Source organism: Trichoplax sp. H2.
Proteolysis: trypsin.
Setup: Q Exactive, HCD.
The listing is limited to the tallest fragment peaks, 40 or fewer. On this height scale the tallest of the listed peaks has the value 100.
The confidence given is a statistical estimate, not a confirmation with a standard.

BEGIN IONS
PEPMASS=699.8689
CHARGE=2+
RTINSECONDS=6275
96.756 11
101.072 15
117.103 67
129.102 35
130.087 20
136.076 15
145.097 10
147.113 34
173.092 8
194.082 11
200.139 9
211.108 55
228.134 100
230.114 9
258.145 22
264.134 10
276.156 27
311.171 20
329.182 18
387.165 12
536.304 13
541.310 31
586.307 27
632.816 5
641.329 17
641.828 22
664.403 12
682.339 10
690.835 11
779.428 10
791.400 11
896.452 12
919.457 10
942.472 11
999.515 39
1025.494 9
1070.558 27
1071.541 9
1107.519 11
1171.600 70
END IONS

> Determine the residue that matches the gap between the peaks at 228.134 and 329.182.
Difference 101.048, in line with threonine (T) (residue mass 101.048).

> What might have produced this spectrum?
VQTAGYDKFIEK
Estimated confidence: 99%
Could also be: none close

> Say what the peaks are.
b2 228.134
y10 1171.600
b2-NH3 211.108
y8 999.515
y1-H2O 129.102
y1 147.113
y10^2 586.307
y2 276.156
y9 1070.558
y2-H2O 258.145
y11-H2O^2 M+1 641.828
b3-H2O 311.171
y1-NH3 130.087
b3 329.182
y11-H2O^2 641.329
immonium Q 101.072
immonium Y 136.076
y4 536.304
y5 664.403
int TA-CO 145.097
y6 779.428
a2 200.139
int QT 230.114
int TA 173.092
Likely co-fragmented peptide: QYGMQSYPPTAR (2+, m/z 699.83): y5 541.310, y7 791.400, y8 919.457, y10 1107.519